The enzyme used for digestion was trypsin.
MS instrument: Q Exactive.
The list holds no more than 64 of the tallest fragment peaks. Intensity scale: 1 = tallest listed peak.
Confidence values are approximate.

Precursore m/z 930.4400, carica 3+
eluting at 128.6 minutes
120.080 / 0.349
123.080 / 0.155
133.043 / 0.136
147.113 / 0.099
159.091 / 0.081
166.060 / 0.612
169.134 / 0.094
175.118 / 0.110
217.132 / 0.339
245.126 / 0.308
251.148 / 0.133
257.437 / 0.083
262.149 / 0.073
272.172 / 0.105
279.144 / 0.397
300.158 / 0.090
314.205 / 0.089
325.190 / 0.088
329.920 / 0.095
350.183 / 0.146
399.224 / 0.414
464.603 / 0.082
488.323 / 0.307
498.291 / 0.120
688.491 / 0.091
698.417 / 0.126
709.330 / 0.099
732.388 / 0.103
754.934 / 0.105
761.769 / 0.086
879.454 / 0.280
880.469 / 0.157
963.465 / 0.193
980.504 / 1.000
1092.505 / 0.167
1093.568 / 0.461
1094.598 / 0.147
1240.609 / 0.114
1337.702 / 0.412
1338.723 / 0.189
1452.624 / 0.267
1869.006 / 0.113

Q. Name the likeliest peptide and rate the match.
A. (+27.99)-HLAEFTHVEAEC(+57.02)PFLTFEDLLSR [high, 85%]

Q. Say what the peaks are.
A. {"imm. F": 120.080, "imm. C(cam)": 133.043, "b1": 166.060, "y1": 175.118, "y2-NH3": 245.126, "a2": 251.148, "y2": 262.149, "b2": 279.144, "internal-LLS": 314.205, "b3": 350.183, "y4": 488.323, "b6-H2O": 709.330, "y6": 732.388, "y7": 879.454, "b8": 963.465, "y8": 980.504, "b9": 1092.505, "y9": 1093.568, "y11": 1337.702, "b12": 1452.624}

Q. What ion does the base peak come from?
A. The peak at m/z 980.504 is the ion y8, which here means the last 8 residues (TFEDLLSR), charge 1+.

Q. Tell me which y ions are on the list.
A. y1, y2, y4, y6, y7, y8, y9 and y11.

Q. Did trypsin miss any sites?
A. No missed cleavages.

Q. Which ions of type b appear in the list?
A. b1, b2, b3, b8, b9 and b12.